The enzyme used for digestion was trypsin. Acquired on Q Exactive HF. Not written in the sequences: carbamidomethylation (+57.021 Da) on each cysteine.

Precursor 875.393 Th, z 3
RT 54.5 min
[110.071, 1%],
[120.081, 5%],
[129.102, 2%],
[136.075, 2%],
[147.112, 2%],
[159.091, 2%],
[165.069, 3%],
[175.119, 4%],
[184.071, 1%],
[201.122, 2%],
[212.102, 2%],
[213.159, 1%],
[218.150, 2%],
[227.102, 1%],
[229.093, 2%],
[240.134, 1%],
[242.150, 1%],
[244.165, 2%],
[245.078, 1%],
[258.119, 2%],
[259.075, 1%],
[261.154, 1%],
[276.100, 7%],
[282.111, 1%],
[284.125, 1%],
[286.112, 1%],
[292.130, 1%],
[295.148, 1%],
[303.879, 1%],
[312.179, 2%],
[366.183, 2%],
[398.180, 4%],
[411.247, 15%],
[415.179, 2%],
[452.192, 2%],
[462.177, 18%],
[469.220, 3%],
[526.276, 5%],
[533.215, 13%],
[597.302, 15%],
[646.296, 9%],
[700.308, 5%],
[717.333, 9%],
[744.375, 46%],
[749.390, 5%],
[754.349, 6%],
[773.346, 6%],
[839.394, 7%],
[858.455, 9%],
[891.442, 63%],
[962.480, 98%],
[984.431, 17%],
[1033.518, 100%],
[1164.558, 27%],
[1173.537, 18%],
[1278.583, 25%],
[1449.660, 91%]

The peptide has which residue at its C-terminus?
That is arginine (R).

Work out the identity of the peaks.
175.119 → y1
312.179 → y2
411.247 → y3
526.276 → y4
597.302 → y5
744.375 → y6
891.442 → y7
962.480 → y8
1033.518 → y9
1164.558 → y10
1278.583 → y11
1449.660 → y13
839.394 → y15^2+
276.100 → b2
462.177 → b3
533.215 → b4
646.296 → b5
717.333 → b6
295.148 → y2-NH3
212.102 → b2-CH4SO
259.075 → b2-NH3
398.180 → b3-CH4SO
469.220 → b4-CH4SO
700.308 → b6-NH3
229.093 → int NN
286.112 → int GNN
415.179 → int LADD
110.071 → immonium H
120.081 → immonium F
159.091 → immonium W

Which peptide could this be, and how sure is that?
1. M[+15.9949]QWALADDEVGNNMAAFFADVHR - near certain

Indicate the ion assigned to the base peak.
m/z 1033.518 = y9; the last 9 residues (AAFFADVHR), charge 1+.

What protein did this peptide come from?
Glycosyl hydrolase family 13 catalytic domain-containing protein (PPAR00522_LOCUS14248, A0A7S0YJE6, Polytomella parva), residues 649 to 671.